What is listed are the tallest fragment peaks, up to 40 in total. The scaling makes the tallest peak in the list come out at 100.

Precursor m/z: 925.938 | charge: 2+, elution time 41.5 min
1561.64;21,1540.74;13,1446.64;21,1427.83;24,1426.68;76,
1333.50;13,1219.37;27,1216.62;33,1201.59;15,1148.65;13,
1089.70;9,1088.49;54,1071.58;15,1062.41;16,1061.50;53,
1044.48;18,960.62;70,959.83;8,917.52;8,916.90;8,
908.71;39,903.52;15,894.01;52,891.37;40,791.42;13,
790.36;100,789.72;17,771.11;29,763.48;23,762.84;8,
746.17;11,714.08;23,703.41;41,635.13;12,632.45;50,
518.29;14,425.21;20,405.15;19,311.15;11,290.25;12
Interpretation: M[Oxidation]YNPLQQGLSANIDDR - high, 99%
Modifications: oxidation on M1; Elemental formula: C77H123N23O28S; Monoisotopic mass: 1849.8629 Da; Share of listed intensity explained: 87%; Cleavages seen: 12 of 15; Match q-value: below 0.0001; Residues whose order the peaks leave open: M1-Y2, P4-L5, D15-R16
Explained peaks: {"y2": 290.25, "y3": 405.15, "y4": 518.29, "y5": 632.45, "y6": 703.41, "y7": 790.36, "y8": 903.52, "y9": 960.62, "y10": 1088.49, "y11": 1216.62, "y13": 1426.68, "y13 2+": 714.08, "y14": 1540.74, "y14 2+": 771.11, "b2": 311.15, "b3": 425.21, "b5": 635.13, "b6": 763.48, "b7": 891.37, "b9": 1061.50, "b10": 1148.65, "b11": 1219.37, "b12": 1333.50, "b13": 1446.64, "b14": 1561.64, "y10-NH3": 1071.58, "b6-NH3": 746.17, "b9-NH3": 1044.48, "b11-H2O": 1201.59, "prec-H2O 2+": 916.90, "y7 isotope": 791.42, "b9 isotope": 1062.41, "y13 isotope": 1427.83}

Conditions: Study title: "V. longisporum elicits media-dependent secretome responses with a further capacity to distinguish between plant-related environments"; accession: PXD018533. Origin (species): Verticillium longisporum. Recorded for this sample: strain: Vl43; material: culture supernatant (exoproteome); medium: simulated xylem medium; time: 4 days in test medium after 4 days pre-culture. The protein sample was treated with trypsin for digestion. The spectra come from LTQ Orbitrap Velos, and fragmentation was by CID. Fragment masses are of low resolution, good to about 0.5 m/z.